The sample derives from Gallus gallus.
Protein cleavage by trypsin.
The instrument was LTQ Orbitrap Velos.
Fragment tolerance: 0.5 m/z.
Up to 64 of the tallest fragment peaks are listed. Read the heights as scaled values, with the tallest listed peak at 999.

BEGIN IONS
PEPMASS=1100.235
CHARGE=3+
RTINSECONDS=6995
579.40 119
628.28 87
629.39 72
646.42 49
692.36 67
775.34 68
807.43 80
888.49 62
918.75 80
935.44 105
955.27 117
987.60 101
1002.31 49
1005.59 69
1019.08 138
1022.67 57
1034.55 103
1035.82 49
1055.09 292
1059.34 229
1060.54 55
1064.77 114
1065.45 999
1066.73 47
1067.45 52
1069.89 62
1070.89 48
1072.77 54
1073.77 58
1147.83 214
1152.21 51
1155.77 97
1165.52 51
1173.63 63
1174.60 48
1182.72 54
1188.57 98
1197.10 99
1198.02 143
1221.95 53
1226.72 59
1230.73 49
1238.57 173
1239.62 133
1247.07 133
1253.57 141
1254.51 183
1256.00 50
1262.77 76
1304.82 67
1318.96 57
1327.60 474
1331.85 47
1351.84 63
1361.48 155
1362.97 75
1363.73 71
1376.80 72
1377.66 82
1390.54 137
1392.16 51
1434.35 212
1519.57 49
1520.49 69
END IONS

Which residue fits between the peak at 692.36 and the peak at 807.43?
The residue matching the gap of 115.07 is aspartate (D), residue mass 115.03.

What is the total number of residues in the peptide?
30 residues in total.

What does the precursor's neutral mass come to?
The m/z less the proton mass (1.00728), all multiplied by 3, is 3297.683 Da.

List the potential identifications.
EFGVNVFIVSVAKPTTEELGM[Oxidation]VQDIGFIDK (prob. 99%)

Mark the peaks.
579.40 -> y5+, 628.28 -> b6-H2O+, 646.42 -> b6+, 692.36 -> y6+, 775.34 -> b7-H2O+, 807.43 -> y7+, 888.49 -> b8-H2O+, 935.44 -> y8+, 955.27 -> y17++, 1005.59 -> b9+, 1019.08 -> y18++, 1034.55 -> y9+, 1059.34 -> b20++, 1147.83 -> y21++, 1182.72 -> b22++, 1188.57 -> y22-NH3++ or y22-H2O++, 1197.10 -> y22++, 1238.57 -> y11+, 1239.62 -> y11+ iso1, 1247.07 -> b23++, 1253.57 -> y23++, 1262.77 -> b12+, 1327.60 -> y24++, 1376.80 -> y25++

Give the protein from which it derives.
Cochlin (COCH, O42163), residues 288 to 317.